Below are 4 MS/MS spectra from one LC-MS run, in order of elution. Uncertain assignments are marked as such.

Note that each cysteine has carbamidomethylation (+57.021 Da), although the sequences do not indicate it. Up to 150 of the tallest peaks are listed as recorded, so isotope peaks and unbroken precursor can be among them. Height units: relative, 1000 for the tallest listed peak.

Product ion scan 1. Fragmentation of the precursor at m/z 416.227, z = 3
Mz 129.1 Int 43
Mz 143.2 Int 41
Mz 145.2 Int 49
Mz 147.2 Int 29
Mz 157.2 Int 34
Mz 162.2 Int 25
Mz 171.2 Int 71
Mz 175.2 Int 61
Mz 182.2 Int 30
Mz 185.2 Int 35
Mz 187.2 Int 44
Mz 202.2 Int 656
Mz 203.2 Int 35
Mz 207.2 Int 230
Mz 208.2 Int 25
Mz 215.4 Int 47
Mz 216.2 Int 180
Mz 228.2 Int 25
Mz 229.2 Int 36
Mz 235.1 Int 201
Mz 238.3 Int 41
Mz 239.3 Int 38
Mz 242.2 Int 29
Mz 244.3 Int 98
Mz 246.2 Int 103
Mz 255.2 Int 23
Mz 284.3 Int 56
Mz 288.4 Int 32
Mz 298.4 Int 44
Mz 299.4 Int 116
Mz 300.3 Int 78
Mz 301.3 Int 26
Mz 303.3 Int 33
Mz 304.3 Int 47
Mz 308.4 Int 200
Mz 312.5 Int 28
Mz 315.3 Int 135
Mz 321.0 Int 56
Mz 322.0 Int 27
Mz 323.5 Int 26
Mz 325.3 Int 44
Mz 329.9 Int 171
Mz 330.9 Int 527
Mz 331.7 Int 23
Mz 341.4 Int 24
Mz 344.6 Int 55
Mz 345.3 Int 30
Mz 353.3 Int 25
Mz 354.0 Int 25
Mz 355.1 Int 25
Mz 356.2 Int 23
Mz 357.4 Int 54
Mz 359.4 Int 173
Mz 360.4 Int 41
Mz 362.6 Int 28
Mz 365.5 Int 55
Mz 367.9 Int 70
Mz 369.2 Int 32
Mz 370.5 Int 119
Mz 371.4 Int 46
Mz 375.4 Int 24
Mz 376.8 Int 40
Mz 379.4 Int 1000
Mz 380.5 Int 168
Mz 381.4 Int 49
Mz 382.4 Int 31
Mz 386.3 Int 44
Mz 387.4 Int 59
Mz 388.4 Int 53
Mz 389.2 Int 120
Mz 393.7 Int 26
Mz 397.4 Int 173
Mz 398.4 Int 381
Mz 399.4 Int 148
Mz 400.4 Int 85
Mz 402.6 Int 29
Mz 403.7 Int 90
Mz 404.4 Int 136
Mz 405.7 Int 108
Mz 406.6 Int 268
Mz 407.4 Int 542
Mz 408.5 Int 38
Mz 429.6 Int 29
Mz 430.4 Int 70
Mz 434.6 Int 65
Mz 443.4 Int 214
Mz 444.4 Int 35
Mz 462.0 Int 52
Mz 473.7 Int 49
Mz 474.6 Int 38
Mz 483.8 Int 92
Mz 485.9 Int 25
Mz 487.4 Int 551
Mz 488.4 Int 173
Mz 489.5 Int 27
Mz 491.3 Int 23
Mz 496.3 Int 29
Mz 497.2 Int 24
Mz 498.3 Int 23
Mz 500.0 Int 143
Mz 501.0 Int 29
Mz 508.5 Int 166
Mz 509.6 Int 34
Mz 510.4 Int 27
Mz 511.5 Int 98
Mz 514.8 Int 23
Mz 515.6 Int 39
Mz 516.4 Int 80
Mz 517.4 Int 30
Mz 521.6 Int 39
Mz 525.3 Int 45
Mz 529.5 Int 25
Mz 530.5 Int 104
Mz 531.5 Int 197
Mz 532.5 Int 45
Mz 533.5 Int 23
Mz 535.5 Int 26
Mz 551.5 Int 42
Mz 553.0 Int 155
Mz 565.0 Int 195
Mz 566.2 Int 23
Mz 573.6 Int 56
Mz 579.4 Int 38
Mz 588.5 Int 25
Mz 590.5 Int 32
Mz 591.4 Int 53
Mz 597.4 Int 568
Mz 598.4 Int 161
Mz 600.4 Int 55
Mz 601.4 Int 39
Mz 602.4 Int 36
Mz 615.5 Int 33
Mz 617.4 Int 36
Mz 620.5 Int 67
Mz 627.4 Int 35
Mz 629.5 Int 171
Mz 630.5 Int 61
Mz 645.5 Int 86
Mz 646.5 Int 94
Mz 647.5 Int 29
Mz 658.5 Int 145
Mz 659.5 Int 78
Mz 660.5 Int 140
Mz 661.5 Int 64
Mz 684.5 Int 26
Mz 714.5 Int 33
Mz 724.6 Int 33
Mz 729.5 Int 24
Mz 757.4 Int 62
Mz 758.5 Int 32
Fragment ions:
m/z 244.3: y4++
m/z 246.2: y2
m/z 379.4: y7++
m/z 487.4: y4 or y9++
m/z 645.5: b7
Interpretation: TTASQVGDLKAR 50%

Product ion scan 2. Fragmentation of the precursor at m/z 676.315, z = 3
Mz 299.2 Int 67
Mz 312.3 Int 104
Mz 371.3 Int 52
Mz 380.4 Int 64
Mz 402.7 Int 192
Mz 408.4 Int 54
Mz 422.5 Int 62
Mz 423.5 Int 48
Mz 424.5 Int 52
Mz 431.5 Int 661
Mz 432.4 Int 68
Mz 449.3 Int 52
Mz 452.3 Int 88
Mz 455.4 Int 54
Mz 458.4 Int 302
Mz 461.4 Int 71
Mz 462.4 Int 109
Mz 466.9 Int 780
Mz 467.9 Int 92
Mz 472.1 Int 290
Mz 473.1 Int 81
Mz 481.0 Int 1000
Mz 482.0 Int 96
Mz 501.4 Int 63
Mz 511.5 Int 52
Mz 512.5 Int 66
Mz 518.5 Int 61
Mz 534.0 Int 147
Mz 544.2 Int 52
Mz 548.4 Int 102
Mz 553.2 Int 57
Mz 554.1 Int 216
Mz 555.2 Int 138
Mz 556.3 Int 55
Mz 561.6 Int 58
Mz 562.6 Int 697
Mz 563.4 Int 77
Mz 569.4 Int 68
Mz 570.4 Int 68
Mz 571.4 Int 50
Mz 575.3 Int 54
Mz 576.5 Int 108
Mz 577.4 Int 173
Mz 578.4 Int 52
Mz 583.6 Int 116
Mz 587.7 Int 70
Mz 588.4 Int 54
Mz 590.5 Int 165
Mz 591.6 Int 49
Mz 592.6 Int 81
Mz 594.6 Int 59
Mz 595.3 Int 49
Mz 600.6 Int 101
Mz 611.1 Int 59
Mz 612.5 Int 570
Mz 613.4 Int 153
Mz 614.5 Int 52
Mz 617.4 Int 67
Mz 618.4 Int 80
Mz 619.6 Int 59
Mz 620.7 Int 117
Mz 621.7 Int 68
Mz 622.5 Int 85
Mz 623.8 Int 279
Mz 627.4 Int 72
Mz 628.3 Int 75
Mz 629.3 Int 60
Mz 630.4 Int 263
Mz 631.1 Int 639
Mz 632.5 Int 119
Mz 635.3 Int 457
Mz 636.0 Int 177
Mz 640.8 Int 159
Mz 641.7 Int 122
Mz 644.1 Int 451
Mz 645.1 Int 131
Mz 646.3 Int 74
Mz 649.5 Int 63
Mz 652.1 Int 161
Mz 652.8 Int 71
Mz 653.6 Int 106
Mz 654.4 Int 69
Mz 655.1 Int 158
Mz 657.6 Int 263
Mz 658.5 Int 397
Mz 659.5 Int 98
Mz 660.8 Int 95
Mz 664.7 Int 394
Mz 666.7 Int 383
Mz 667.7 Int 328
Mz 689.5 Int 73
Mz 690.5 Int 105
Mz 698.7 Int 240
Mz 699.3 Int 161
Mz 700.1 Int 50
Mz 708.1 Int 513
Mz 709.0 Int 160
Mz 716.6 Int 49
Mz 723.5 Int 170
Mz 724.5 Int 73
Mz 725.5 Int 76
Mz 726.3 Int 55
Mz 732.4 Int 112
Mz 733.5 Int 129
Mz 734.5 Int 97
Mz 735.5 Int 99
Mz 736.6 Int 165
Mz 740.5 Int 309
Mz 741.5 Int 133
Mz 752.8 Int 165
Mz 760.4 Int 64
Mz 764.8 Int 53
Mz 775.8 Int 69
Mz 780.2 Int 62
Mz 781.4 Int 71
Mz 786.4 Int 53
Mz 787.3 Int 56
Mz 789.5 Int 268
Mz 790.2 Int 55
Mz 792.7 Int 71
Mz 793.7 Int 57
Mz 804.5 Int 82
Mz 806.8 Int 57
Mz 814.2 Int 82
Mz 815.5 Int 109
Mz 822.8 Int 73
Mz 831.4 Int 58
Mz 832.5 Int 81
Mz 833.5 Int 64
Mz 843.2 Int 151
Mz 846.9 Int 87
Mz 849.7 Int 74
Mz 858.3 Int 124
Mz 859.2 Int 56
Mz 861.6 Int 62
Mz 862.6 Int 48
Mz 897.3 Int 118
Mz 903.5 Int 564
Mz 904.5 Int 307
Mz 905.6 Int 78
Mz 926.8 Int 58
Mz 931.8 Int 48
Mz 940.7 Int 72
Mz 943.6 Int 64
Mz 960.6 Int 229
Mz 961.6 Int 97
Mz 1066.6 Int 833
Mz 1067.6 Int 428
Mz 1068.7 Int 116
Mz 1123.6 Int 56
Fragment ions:
m/z 402.7: b7++ or y12-H2O+++
m/z 452.3: b8++
m/z 481.0: b9++
m/z 562.6: b10++
m/z 612.5: y12++
m/z 903.5: b8
m/z 960.6: b9
m/z 961.6: b9 iso1
m/z 1123.6: b10
Interpretation: DGSYHEDVGYGVSEGLKSK 90%
Monoisotopic mass: 2025.9280 Da
Protein: DNA repair protein RAD52 homolog (RAD52, P43351)
Order not fixed by the main ion series: D1-D7, G11-K19

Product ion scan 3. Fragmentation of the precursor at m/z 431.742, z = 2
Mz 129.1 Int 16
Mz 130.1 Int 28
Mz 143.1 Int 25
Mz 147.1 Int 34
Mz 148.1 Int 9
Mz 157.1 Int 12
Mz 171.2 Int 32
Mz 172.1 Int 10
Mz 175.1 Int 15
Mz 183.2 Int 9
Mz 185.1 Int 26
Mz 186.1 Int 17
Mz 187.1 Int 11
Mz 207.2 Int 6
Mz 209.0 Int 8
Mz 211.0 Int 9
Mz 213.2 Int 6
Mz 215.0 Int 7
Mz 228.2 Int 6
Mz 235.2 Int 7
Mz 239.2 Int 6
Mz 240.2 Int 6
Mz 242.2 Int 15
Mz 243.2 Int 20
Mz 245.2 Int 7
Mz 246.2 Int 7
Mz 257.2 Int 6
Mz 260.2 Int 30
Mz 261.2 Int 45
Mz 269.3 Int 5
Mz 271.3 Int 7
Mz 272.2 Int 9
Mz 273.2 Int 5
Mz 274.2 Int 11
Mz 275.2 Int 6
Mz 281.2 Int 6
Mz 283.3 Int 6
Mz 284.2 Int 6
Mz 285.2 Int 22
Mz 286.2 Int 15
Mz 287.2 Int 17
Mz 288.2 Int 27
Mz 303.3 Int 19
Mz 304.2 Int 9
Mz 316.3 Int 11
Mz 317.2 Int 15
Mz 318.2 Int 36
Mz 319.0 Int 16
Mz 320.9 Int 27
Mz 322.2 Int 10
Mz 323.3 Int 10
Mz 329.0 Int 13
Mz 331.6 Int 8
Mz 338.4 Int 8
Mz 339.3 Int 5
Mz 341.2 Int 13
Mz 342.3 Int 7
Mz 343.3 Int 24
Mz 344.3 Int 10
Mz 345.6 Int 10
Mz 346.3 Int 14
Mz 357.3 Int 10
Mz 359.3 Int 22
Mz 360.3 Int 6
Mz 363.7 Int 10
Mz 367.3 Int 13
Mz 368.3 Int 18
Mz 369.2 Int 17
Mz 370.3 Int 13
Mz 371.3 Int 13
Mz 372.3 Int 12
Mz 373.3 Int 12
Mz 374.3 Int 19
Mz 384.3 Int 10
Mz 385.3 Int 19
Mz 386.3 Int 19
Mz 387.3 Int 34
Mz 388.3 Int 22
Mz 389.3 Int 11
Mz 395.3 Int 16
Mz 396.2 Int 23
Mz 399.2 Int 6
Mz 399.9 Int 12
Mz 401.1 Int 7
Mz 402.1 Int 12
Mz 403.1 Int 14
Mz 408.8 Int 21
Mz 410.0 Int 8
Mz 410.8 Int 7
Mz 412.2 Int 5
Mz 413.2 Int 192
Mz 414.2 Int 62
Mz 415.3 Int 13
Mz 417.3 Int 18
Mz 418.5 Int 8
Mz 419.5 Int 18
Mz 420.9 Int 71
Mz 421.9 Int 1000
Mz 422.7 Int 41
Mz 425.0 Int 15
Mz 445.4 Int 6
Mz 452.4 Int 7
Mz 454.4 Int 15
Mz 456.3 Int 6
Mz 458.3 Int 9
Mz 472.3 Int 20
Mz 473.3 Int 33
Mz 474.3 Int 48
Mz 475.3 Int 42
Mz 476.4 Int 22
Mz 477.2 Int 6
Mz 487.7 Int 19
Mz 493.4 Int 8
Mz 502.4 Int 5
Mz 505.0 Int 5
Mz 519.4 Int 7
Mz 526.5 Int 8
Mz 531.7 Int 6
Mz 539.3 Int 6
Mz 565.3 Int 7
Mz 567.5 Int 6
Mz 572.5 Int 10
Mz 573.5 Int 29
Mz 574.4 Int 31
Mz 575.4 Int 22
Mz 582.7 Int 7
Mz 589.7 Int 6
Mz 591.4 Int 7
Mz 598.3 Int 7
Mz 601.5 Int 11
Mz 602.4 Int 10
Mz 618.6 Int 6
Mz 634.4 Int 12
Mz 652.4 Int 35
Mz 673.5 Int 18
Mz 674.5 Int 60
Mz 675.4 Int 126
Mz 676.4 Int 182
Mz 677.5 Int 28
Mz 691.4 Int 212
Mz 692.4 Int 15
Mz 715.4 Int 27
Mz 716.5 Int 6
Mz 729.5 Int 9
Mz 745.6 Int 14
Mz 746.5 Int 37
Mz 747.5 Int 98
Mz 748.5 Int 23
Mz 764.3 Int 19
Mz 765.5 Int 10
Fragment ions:
m/z 130.1: y1-NH3
m/z 147.1: y1
m/z 243.2: y2-NH3
m/z 260.2: y2
m/z 676.4: y6
m/z 677.5: y6 iso1
Interpretation: WSNSKLK 90%
Monoisotopic mass: 861.4709 Da
Protein: Complement C1s subcomponent (C1S, P09871)
Order not fixed by the main ion series: S2-K5

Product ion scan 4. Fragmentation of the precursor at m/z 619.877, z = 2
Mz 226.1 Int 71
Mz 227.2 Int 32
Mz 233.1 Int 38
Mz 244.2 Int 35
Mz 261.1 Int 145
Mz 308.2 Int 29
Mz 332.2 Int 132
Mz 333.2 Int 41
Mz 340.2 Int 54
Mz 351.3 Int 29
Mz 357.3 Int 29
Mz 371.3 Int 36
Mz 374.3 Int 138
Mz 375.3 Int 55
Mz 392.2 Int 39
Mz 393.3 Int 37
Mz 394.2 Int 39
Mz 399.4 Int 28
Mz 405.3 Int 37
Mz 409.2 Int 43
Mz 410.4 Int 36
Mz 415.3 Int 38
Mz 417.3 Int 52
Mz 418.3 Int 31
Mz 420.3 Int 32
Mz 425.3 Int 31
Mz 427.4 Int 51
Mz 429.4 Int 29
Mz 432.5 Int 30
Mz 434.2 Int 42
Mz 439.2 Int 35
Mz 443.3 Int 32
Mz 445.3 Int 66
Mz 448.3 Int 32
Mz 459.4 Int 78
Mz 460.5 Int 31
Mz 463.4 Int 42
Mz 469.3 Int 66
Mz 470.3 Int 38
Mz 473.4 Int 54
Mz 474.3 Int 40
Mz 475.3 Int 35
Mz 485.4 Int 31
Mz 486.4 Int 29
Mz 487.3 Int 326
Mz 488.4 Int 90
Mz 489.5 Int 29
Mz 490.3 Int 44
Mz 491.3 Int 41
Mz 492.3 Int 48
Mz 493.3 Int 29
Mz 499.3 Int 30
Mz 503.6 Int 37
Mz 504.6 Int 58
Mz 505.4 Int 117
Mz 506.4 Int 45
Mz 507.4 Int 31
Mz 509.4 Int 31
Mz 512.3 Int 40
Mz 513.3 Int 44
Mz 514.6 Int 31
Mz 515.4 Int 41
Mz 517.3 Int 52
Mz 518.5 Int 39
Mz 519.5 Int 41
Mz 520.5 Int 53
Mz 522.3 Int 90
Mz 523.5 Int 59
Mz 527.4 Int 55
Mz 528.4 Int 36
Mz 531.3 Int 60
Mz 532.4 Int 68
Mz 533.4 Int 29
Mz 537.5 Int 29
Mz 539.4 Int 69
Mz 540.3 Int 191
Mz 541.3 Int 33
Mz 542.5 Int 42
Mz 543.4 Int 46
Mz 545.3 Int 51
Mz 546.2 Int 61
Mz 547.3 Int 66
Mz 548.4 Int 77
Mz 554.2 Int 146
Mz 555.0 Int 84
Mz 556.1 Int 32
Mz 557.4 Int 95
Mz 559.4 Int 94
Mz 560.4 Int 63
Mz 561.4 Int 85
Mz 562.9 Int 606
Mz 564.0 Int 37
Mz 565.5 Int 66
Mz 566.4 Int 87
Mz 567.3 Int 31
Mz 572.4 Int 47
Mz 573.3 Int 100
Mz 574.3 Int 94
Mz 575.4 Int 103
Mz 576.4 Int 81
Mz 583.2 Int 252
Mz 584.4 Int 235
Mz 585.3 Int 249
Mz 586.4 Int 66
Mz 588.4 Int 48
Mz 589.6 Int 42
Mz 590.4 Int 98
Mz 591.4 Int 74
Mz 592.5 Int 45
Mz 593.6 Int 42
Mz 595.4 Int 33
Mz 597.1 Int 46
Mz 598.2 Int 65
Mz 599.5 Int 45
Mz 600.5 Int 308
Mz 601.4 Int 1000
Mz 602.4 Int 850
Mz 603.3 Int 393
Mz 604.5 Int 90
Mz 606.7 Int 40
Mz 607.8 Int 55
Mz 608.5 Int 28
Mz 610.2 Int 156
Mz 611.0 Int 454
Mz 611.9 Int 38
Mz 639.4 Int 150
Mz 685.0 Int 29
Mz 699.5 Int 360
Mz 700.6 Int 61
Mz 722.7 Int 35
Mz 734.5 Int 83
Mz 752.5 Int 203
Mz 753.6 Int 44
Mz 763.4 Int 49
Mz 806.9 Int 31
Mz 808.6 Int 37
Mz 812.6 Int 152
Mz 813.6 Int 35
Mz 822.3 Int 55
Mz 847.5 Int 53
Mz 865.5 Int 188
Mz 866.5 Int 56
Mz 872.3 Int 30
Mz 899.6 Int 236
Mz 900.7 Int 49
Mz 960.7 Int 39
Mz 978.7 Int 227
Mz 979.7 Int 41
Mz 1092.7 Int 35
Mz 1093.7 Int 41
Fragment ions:
m/z 244.2: y2-NH3
m/z 261.1: y2
m/z 340.2: b4
m/z 374.3: y3
m/z 409.2: b5-H2O
m/z 487.3: y4
m/z 488.4: y4 iso1
m/z 522.3: b6-H2O
m/z 540.3: b6
m/z 541.3: b6 iso1
m/z 562.9: y10++
m/z 600.5: y5
m/z 611.0: parent-H2O++
m/z 639.4: b7
m/z 699.5: y6
m/z 700.6: y6 iso1
m/z 734.5: b8-H2O
m/z 752.5: b8
m/z 753.6: b8 iso1
m/z 812.6: y7
m/z 813.6: y7 iso1
m/z 865.5: b9
m/z 866.5: b9 iso1
m/z 899.6: y8
m/z 900.7: y8 iso1
m/z 978.7: b10
m/z 979.7: b10 iso1
m/z 1092.7: b11
Interpretation: GGPQSLVILLNK 99%
Monoisotopic mass: 1237.7394 Da
Protein: Hemicentin-1 (HMCN1, Q96RW7)
Order not fixed by the main ion series: P3-Q4

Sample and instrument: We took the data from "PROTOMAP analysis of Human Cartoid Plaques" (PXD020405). This sample is of Homo sapiens origin. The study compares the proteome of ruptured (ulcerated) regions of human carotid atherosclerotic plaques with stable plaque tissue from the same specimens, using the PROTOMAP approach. Conditions of this sample: material: carotid atherosclerotic plaque tissue; clinical group: carotid atherosclerosis; method: SDS-PAGE in-gel tryptic digest, label-free LC-MS/MS; fraction: gel band 1. The proteins underwent trypsin digestion. Fragmented using CID. Fragments were measured at unit resolution, so match them within 0.5 m/z.